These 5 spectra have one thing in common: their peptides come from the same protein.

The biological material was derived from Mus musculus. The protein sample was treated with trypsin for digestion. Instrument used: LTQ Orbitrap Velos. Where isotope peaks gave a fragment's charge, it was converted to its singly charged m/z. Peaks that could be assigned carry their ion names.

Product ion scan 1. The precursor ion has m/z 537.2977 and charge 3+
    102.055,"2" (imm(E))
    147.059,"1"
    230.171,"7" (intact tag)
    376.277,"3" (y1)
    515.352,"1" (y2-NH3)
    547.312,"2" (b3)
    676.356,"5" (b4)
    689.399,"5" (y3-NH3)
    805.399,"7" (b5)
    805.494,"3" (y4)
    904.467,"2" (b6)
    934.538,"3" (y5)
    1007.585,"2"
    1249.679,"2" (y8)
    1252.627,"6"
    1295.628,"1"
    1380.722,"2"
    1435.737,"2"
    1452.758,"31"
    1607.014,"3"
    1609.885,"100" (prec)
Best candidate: (+229.16)-MSVEEVC(+71.04)RK(+229.16) - 99%

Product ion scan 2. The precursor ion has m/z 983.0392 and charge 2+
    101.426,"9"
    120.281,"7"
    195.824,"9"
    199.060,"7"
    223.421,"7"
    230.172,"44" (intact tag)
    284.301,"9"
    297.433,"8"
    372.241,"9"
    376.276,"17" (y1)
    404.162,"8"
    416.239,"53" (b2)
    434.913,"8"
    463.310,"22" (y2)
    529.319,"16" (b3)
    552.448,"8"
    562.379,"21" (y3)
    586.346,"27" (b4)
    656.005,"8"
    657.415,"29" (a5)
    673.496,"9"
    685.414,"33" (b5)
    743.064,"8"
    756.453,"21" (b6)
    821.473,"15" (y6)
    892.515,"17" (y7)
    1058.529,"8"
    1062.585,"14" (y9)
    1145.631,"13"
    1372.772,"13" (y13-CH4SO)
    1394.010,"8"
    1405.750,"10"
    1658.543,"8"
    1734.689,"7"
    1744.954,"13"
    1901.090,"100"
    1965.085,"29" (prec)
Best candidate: (+229.16)-ADIGVAM(+15.99)GIAGSDVSK(+229.16) - 99%

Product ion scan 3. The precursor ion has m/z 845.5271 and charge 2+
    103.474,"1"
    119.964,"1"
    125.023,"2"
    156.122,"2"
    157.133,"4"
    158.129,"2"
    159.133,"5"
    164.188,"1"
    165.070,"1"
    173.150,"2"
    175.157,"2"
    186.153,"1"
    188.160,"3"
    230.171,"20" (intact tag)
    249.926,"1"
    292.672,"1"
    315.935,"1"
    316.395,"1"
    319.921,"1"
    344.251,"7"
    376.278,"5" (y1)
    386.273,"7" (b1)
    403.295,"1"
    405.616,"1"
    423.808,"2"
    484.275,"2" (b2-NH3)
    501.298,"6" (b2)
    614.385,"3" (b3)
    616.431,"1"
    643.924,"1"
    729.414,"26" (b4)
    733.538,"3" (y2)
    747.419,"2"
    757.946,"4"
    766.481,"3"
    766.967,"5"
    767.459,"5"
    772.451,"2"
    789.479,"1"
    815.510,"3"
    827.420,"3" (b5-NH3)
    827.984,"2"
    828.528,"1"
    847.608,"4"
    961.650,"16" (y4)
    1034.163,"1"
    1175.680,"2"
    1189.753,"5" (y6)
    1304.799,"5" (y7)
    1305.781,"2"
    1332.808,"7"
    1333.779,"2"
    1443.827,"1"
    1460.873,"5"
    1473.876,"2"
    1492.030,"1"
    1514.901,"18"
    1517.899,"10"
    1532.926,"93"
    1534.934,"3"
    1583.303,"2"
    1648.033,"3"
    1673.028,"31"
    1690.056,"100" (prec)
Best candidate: (+229.16)-RDLDDLK(+229.16)K(+229.16) - 99%

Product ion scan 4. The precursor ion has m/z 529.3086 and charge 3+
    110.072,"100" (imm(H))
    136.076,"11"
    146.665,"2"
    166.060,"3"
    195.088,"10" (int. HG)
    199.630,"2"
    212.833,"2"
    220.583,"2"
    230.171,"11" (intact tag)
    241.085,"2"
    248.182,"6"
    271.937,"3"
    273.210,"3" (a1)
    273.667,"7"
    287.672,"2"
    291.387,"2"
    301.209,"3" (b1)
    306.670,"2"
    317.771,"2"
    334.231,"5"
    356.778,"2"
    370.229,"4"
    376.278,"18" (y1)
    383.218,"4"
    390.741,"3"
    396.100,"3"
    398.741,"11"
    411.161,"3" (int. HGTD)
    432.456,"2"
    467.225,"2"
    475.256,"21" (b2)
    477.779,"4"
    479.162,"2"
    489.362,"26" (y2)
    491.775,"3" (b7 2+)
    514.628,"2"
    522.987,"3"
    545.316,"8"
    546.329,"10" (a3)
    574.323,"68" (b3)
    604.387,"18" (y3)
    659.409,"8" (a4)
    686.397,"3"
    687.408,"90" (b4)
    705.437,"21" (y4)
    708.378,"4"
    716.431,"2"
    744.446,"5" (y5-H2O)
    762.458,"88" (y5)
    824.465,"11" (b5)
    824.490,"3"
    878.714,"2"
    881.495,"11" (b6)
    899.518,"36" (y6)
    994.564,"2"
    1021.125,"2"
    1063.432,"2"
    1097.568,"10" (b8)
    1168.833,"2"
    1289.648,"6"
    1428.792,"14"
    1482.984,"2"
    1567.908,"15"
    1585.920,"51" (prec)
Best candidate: (+229.16)-AC(+71.04)VIHGTDLK(+229.16) - 99%

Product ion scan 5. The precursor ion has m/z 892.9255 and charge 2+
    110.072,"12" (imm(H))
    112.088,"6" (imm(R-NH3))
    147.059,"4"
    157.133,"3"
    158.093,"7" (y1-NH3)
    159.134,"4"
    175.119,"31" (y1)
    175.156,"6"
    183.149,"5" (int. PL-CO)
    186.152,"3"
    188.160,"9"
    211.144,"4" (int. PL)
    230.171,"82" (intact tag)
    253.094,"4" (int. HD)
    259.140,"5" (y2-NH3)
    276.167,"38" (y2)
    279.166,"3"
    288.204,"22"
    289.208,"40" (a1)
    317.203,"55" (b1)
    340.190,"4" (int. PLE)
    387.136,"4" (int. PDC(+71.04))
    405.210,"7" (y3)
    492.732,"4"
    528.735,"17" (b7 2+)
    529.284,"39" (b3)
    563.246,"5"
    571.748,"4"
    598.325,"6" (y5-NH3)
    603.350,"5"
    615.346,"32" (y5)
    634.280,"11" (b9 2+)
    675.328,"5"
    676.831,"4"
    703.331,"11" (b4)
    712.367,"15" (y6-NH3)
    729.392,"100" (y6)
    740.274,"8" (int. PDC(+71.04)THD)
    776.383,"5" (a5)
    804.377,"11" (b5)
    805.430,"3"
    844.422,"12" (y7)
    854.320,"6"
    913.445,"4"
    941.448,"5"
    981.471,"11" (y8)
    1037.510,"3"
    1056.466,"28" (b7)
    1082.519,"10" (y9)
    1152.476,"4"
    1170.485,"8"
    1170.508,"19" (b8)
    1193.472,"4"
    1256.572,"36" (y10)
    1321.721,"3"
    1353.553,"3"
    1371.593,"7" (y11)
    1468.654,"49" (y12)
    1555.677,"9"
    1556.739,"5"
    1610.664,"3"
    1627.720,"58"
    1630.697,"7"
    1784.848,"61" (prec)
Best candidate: (+229.16)-SPDC(+71.04)THDNPLETR - 99%

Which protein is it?
Sodium/potassium-transporting ATPase subunit alpha-3 (Atp1a3, Q6PIC6).

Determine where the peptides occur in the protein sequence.
RDLDDLKK (20-27), MSVEEVCRK (36-44), SPDCTHDNPLETR (218-230), ACVIHGTDLK (652-661), ADIGVAMGIAGSDVSK (718-733).

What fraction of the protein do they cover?
Out of 1013 residues, 56; that is 6%.